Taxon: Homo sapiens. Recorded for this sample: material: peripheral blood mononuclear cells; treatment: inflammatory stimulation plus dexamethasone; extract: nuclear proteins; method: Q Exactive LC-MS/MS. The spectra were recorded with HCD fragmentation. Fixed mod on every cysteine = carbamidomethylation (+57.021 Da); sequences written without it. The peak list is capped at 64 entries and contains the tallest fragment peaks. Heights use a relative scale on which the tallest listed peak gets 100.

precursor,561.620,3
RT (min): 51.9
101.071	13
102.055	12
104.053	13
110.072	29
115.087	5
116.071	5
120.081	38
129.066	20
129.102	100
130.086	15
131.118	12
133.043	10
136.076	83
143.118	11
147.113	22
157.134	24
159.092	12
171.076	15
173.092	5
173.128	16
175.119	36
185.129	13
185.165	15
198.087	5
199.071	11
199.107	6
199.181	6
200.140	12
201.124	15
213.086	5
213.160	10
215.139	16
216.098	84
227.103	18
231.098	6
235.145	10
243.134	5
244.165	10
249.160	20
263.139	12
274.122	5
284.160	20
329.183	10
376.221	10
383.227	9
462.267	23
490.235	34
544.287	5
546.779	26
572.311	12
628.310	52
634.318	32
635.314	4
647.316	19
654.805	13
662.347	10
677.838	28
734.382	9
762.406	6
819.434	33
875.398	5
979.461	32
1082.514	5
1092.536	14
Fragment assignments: y1 +R = 175.119, y4 +SSI = 462.267, y6 +GD = 634.318, y7 +K = 762.406, y8 +G = 819.434, y9 +C = 979.461, y9^2+ = 490.235, y10 +L = 1092.536, y10^2+ = 546.779, y11^2+ +Y = 628.310, y12^2+ +V = 677.838, y13^2+ +I = 734.382, b2 +TN = 216.098, b3 +I = 329.183, b12^2+ = 654.805, b2-18 = 198.087, b2-17 = 199.071, int(SI-28) = 173.128, int(IV-28) = 185.165, int(SI) = 201.124, int(IV) = 213.160, int(VY-28) = 235.145, int(VY) = 263.139, int(LC) = 274.122, int(IVY) = 376.221, imm(C(cam)) = 133.043, imm(Y) = 136.076
Ranking:
* TNIVYLCGKGDSSIR (confident)
Modified residues: only the fixed ones
Molecular formula: C71H119N21O24S
Theoretical neutral mass: 1681.8458 Da
Explained intensity: 53%
Cleavages seen: 11 of 14
Protein: Coronin-1A (CORO1A, P31146)
Stretches of unproven order: T1-N2, G10-D11, S13-I14